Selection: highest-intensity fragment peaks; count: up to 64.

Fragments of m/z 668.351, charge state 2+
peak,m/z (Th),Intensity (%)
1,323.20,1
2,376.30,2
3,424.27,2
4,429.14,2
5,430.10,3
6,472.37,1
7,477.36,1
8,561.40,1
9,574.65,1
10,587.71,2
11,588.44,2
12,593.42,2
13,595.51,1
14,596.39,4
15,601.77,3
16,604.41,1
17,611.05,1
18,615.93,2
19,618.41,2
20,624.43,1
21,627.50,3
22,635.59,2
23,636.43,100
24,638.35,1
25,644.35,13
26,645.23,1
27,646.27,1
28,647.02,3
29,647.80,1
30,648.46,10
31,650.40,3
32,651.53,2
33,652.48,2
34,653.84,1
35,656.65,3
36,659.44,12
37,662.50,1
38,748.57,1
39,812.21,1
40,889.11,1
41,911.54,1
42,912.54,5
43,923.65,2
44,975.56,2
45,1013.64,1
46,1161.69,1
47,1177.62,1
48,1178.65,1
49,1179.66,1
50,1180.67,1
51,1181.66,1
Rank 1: [TMT6plex]-LEM[Oxidation]EQVWR (confidence 90%)
PTMs: a TMT 6/10/11-plex tag on the N-terminus and oxidation on M3
Formula: C56[13C]4H95N14[15N]O17S
Monoisotopic mass: 1334.6856 Da
Bond coverage: 0 of 7
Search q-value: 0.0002
Source protein: Lysosomal alpha-mannosidase (MAN2B1, O00754)
Position in protein: 233-240
Taxon: Homo sapiens
Precursor neutral mass: 1334.687 Da
Explained peaks: p-18^2+ 659.44

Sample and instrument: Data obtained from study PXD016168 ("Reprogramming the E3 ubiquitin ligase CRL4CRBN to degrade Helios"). The sample derives from Homo sapiens. Conditions of this sample: run type: fraction series; strain: Jurkat; material: cells; health: T-cell acute lymphoblastic leukemia cell line; time: 4 hours; tmt channels: vehicle (DMSO) x3, ALV1 1 µM, ALV2 1 µM; fraction: 20. Digestion was done with trypsin. Peptides were fragmented with CID and the spectra were recorded on Orbitrap Fusion Lumos. Expect fragment mass errors of up to 0.5 m/z.